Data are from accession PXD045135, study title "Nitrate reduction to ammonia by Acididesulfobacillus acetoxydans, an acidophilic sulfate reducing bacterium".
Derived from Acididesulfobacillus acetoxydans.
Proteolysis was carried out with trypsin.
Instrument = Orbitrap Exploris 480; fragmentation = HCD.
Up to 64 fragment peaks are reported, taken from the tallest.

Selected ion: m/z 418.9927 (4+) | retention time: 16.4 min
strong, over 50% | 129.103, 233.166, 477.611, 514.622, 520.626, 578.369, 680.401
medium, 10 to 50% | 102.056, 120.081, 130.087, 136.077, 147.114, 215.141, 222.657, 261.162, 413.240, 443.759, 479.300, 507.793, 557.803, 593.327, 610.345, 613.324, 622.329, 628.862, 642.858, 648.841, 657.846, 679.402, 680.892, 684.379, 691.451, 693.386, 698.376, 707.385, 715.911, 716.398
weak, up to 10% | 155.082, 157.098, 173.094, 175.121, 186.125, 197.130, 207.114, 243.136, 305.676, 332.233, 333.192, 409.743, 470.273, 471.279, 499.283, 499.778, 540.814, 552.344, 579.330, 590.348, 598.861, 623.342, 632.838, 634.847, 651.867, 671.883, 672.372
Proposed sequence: IEAYVRPERLEAVK
Confidence: near certain, 99%
Mods: none | Chemical formula: C75H125N21O22 | Theoretical neutral mass: 1671.9308 Da | Precursor mass error: +6.5 ppm | Intensity explained: 41% | Bond coverage: 7 of 13 | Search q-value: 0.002 | Protein: Nitrogen regulatory protein P-II (DEACI_2355, A0A8S0W3H4) | Position in protein: 4-17 | Neutral mass: 1671.942 Da | Order not fixed by the main ion series: V5-R6, P7-R9, L10-V13
Annotation: {"E immonium": 102.06, "y1-H2O": 129.10, "y1-NH3": 130.09, "Y immonium": 136.08, "y1": 147.11, "a2": 215.14, "b2": 243.14, "int(LEAV)": 413.24, "int(RLEA)": 470.27, "y8++": 471.28, "y12+++": 477.61, "y13+++": 520.63, "y9-NH3++": 540.81, "b9++": 557.80, "y10-NH3++": 590.35, "y10++": 598.86, "y11-NH3++": 671.88, "y11++": 680.40, "y12-NH3++": 707.39, "y12++": 715.91}